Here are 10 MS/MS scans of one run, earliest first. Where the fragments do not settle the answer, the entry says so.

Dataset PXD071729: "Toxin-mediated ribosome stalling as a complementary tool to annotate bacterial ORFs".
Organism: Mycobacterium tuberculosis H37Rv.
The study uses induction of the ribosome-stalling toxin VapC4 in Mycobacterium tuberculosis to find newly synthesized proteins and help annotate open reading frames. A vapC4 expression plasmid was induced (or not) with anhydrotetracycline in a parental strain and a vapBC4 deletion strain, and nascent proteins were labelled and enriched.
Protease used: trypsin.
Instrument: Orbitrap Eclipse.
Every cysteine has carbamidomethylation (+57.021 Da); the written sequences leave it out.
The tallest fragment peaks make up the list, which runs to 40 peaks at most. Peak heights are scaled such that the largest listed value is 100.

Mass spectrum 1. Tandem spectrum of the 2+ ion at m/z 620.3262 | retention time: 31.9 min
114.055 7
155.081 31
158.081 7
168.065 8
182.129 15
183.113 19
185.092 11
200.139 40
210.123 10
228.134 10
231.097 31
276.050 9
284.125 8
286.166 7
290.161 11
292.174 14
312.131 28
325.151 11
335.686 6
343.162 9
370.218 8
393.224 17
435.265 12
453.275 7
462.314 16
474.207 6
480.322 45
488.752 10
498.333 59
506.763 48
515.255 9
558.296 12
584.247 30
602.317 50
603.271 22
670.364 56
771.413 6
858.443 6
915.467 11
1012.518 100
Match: QVPGSTPAAAGAGR
Chance of being right: 0.90
Lower-ranked matches: -
Modified residues: none
Molecular formula: C51H86N18O18
Bonds covered: 5 of 13
Source protein: Probable transmembrane protein (Rv1234, O50451)
Position in protein: 9-22
Species: Mycobacterium tuberculosis
Annotated peaks:
ion	m/z
a2	200.14
b2-H2O	210.12
b2	228.13
y8++	335.69
internal PGST	343.16
y12++	506.76
y8	670.36
y9	771.41
y10	858.44
y11	915.47
y12	1012.52

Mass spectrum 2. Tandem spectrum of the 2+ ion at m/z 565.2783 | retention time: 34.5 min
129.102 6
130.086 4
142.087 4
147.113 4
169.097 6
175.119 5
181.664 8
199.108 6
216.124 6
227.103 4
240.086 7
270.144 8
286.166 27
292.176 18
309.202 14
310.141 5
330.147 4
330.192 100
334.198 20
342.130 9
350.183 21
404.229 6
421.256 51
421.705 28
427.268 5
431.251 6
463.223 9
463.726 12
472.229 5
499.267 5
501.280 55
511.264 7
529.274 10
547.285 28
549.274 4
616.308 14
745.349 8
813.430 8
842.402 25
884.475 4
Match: VSTPEDPASAR
Chance of being right: 0.99
Lower-ranked matches: -
Modified residues: none
Molecular formula: C46H76N14O19
Bonds covered: 7 of 10
Source protein: Probable transmembrane alkane 1-monooxygenase AlkB (Alkane 1-hydroxylase) (Lauric acid omega-hydroxylase) (Omega-hydroxylase) (Fatty acid omega-hydroxylase) (Alkane hydroxylase-rubredoxin) (alkB, O05895)
Position in protein: 199-209
Species: Mycobacterium tuberculosis
Annotated peaks:
ion	m/z
b2-H2O	169.10
y1	175.12
b3-H2O	270.14
internal PED	342.13
y4	404.23
y8++	421.71
y9-H2O++	463.22
y9++	472.23
y5	501.28
y6	616.31
y7	745.35
y8	842.40

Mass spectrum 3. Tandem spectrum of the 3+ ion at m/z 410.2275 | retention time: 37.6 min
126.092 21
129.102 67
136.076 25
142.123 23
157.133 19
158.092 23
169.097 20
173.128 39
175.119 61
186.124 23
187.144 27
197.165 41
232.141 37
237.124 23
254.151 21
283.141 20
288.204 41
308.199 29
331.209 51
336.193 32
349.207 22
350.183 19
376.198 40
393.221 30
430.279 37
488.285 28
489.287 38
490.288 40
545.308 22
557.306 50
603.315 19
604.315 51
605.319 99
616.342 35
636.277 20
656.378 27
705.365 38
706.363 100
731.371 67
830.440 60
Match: VNGKVDADVVGR
Chance of being right: 0.99
Lower-ranked matches: -
Modified residues: none
Molecular formula: C51H89N17O18
Bonds covered: 8 of 11
Source protein: ESX-3 secretion system protein EccA3 (eccA3, P9WPI3)
Position in protein: 29-40
Species: Mycobacterium tuberculosis
Annotated peaks:
ion	m/z
y1-NH3	158.09
y1	175.12
a2	186.12
y2	232.14
y3	331.21
y4	430.28
y5	545.31
y6	616.34
y7	731.37
y8	830.44

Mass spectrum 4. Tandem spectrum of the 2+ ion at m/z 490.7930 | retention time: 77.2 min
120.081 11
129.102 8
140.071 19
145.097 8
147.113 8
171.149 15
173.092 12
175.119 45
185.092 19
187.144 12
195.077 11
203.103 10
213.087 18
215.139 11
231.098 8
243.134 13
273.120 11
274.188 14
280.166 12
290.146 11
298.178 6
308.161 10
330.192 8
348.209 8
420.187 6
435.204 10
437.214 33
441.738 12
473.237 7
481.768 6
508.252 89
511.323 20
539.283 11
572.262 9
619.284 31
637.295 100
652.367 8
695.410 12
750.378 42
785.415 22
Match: TALPSPPVAK
Chance of being right: 0.90
Lower-ranked matches: -
Modified residues: none
Molecular formula: C45H77N11O13
Bonds covered: 4 of 9
Source protein: Probable protease II PtrBa [first part] (Oligopeptidase B) (ptrBa, P71835)
Position in protein: 5-14
Species: Mycobacterium tuberculosis
Annotated peaks:
ion	m/z
y1-H2O	129.10
a2	145.10
y1	147.11
b2	173.09
y7++	348.21
y5	511.32
y7	695.41
Probable second peptide in the scan: ETIEAFDR, 2+, precursor 490.74. Ions: y1 175.12, b2 231.10, y2 290.15, y3 437.21, y4 508.25, y5 637.30, y6 750.38

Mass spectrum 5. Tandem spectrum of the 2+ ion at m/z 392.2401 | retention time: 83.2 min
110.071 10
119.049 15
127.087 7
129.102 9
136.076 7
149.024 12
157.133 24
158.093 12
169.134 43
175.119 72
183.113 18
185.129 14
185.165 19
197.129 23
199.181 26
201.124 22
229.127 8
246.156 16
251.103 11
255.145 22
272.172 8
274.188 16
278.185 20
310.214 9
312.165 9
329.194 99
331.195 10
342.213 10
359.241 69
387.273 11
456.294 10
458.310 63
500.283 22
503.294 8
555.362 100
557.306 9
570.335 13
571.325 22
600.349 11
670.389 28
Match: IDPVLAR
Chance of being right: 0.90
Lower-ranked matches: IAVPEVR (0.05)
More than one peptide fits the precursor and some of the fragments.
Modified residues: none
Molecular formula: C35H62N10O10
Bonds covered: 6 of 6
Annotated peaks (top candidate):
ion	m/z
internal LA-CO	157.13
y1-NH3	158.09
internal PV-CO	169.13
y1	175.12
internal LA	185.13
internal PV	197.13
a2	201.12
y2-NH3	229.13
y2	246.16
y5++	278.19
internal PVL	310.21
y3-NH3	342.21
y3	359.24
y4	458.31
y5	555.36
y6	670.39

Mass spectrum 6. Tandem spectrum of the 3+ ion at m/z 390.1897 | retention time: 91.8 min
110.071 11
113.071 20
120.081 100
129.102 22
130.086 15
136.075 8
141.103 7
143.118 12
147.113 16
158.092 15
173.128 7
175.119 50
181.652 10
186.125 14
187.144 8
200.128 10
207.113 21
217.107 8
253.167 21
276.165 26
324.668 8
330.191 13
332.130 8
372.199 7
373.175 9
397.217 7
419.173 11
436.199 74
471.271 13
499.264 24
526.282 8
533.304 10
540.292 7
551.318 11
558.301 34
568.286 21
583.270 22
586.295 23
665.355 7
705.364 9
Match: IRDGGSFCTR
Chance of being right: 0.99
Lower-ranked matches: -
Modified residues: only the fixed ones
Molecular formula: C47H77N17O16S
Bonds covered: 5 of 9
Source protein: Probable acyl-CoA thioesterase II TesB2 (TEII) (tesB2, I6X4S7)
Position in protein: 79-88
Species: Mycobacterium tuberculosis
Annotated peaks:
ion	m/z
imm F	120.08
y1-NH3	158.09
y1	175.12
b2-NH3	253.17
y2	276.17
y3-NH3	419.17
y3	436.20
a5	471.27
b5	499.26
a6	558.30
b6-H2O	568.29
y4	583.27
b6	586.30

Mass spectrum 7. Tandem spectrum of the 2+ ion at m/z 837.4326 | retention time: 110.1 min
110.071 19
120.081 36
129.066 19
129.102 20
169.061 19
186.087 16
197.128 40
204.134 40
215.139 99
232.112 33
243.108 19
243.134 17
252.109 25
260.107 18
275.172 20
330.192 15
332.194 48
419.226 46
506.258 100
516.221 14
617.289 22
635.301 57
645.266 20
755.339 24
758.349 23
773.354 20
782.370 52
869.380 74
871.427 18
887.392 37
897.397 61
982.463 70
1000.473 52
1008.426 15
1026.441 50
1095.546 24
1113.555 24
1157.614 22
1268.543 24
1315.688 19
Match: CVVSAGEALELGLAER
Chance of being right: 0.60
Lower-ranked matches: other (0.40)
Annotated peaks:
ion	m/z
a2	232.11
b2	260.11
y11	1157.61
y13	1315.69
Probable second peptide in the scan: EIETYHNLLEGGQEDFESSGAGK, 3+, precursor 837.38. Ions: y2 204.13, b2 243.13, y3 275.17, y4 332.19, y5 419.23, y6 506.26, y7 635.30, y8 782.37, b7 887.39, y9 897.40, b8 1000.47, y10 1026.44, b9 1113.56, y13 1268.54

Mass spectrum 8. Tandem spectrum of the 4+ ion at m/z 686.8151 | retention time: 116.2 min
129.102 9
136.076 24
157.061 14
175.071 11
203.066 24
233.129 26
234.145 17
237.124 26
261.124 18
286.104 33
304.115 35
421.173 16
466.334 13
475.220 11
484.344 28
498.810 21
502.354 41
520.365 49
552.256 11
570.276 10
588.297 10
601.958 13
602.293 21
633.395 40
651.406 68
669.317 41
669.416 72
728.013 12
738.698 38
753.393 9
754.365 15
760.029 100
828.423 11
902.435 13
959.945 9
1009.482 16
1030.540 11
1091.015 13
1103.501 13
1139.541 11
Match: SDTYPYVDIREDDVTM(ox)GHEATVSK
Chance of being right: 0.90
Lower-ranked matches: -
Modified residues: oxidation on M16
Molecular formula: C116H178N30O45S
Bonds covered: 10 of 23
Source protein: Iron-sulfur cluster assembly SufBD family protein Rv1461 (Rv1461, P9WFP7)
Position in protein: 767-790
Species: Mycobacterium tuberculosis
Annotated peaks:
ion	m/z
y1-H2O	129.10
imm Y	136.08
a2	175.07
b2	203.07
y2	234.15
b3-H2O	286.10
b3	304.12
internal PYVD	475.22
y11++	588.30
y16+++	601.96
y16+++ iso1	602.29
y7-H2O	753.39
y20+++	760.03
y8	828.42
y16++	902.44
y17++	959.95
y18++	1009.48
y19++	1091.02
y20++	1139.54

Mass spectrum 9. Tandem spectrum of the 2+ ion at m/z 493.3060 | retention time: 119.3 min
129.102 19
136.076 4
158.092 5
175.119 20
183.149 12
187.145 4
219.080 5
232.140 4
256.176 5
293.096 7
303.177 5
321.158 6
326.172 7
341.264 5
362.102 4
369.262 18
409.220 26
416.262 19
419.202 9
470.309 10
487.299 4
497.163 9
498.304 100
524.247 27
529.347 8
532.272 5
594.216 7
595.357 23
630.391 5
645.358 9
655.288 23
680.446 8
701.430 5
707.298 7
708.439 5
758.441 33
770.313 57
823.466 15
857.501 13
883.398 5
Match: KVLLEIDR
Chance of being right: 0.90
Lower-ranked matches: -
Modified residues: none
Molecular formula: C44H80N12O13
Bonds covered: 5 of 7
Source protein: Phosphoribosylformylglycinamidine cyclo-ligase (purM, I6Y4V6)
Position in protein: 209-216
Species: Mycobacterium tuberculosis
Annotated peaks:
ion	m/z
y1-NH3	158.09
y1	175.12
y4	532.27
y5	645.36
y6	758.44
y7	857.50
Probable second peptide in the scan: RVIEPIDMDAYR, 3+, precursor 493.25. Ions: b2 256.18, b3 369.26, y3 409.22, b4 498.30, y4 524.25, b5 595.36, y5 655.29, b6 708.44, y6 770.31, b7 823.47, y7 883.40

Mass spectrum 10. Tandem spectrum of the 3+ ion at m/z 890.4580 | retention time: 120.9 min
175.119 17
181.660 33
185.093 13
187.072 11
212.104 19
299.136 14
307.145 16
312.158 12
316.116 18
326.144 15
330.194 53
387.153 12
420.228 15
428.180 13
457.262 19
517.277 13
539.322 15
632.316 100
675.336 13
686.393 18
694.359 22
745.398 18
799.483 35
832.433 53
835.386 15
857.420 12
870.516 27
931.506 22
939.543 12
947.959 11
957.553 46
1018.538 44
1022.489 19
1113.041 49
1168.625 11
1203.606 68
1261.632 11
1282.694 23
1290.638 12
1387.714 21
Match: KPDVVFIASPNNPSGQSVSLPDLCK
Chance of being right: 0.99
Lower-ranked matches: -
Modified residues: only the fixed ones
Molecular formula: C117H189N31O38S
Bonds covered: 16 of 24
Source protein: Histidinol-phosphate aminotransferase (hisC, P9WML7)
Position in protein: 165-189
Species: Mycobacterium tuberculosis
Annotated peaks:
ion	m/z
internal SP	185.09
internal PN	212.10
internal SPN	299.14
y2	307.15
internal PDV	312.16
y3	420.23
b5	539.32
y5	632.32
b6	686.39
y13++	694.36
y6	745.40
b7	799.48
y7	832.43
b8	870.52
y8	931.51
b9-H2O	939.54
b9	957.55
y9	1018.54
b11	1168.63
y11	1203.61
b12	1282.69
y12	1290.64
y13	1387.71